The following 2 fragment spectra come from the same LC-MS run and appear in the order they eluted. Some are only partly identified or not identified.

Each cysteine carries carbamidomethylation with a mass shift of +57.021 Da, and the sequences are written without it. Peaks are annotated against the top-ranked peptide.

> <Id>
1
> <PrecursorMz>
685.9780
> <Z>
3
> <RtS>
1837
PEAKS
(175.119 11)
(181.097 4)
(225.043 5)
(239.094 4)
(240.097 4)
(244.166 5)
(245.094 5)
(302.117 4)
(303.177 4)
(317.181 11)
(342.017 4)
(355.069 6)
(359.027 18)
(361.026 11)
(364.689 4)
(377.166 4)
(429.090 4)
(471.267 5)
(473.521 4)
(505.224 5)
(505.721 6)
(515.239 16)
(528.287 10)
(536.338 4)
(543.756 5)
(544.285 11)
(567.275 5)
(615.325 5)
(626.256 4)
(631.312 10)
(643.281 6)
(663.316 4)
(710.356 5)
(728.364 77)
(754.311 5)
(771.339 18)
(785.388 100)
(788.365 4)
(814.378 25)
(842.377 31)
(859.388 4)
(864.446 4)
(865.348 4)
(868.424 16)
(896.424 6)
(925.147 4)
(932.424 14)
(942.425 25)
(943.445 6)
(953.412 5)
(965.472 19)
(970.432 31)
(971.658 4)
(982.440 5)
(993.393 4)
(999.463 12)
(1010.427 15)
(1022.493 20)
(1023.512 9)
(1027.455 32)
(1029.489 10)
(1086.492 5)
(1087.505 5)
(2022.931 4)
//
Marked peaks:
175.12	y1+ +R
303.18	y3+ +GA
471.27	y5+ +PA
528.29	y6+ +G
615.33	y7+ +S
728.36	y8+ +P[Oxidation]
364.69	y8++
785.39	y9+ +G
932.42	y10+ +M[Oxidation]
1029.49	y11+ +P
515.24	y11++
1086.49	y12+ +G
543.76	y12++
643.28	b6+
771.34	b8+ +AG
842.38	b9+ +A
970.43	b10+ +Q
1027.46	b11+ +G
710.36	y8-H2O+
868.42	y10-CH4SO+
626.26	b6-NH3+
754.31	b8-NH3+
377.17	b8-H2O++
953.41	b10-NH3+
1010.43	b11-NH3+
505.22	b11-H2O++
505.72	b11-NH3++
814.38	a9+
999.46	a11+
245.09	internal PM[Oxidation]
302.12	internal GPM[Oxidation]
ID: QGDRGEAGAQGPM[Oxidation]GP[Oxidation]SGPAGAR
How sure: 60%
Other candidates: QGDRGEAGAQGP[Oxidation]MGP[Oxidation]SGPAGAR, probability 10%

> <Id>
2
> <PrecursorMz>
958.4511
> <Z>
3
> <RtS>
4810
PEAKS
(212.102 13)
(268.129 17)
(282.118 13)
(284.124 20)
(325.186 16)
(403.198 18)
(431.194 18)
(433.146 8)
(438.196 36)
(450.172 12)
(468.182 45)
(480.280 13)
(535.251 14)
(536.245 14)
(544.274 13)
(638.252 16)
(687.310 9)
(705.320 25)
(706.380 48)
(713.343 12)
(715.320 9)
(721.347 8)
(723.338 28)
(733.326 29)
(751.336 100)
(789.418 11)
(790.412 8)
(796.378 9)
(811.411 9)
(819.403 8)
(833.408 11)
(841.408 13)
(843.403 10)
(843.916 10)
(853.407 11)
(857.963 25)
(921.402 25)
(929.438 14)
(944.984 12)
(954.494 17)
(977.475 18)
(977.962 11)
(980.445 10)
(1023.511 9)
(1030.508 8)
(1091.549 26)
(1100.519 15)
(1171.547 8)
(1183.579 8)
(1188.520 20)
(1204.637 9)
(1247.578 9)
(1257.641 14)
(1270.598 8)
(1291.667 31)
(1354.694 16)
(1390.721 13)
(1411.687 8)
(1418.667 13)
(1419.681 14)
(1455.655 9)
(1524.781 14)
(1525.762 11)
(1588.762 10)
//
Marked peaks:
706.38	y6+
853.41	y7+ +M[Oxidation]
1023.51	y9+ +AV
1588.76	y15+
843.40	y16++ +P
282.12	b3+ +GHS
468.18	b5+ +GE
638.25	b7+ +P[Oxidation]G
751.34	b8+ +L
921.40	b10+ +P[Oxidation]G
1188.52	b13+ +PP[Oxidation]G
1455.66	b16+ +PP[Oxidation]G
1257.64	y12-CH4SO+
1354.69	y13-CH4SO+
811.41	y16-CH4SO++
450.17	b5-H2O+
733.33	b8-H2O+
723.34	a8+
268.13	internal P[Oxidation]GP
431.19	internal AVM[Oxidation]P[Oxidation]
438.20	internal P[Oxidation]GPP[Oxidation]G
535.25	internal P[Oxidation]GPP[Oxidation]GP
ID: GHSGEP[Oxidation]GLP[Oxidation]GPP[Oxidation]GPP[Oxidation]GPP[Oxidation]GQAVM[Oxidation]P[Oxidation]EGFIK
How sure: 35%

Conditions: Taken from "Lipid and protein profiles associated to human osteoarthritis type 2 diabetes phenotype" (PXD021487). Organism: Homo sapiens. Experimental condition: material: cartilage tissue; clinical group: osteoarthritis; extract: tryptic peptide digest. The proteins underwent trypsin digestion. Instrument used: Q Exactive. Fragmentation used: HCD.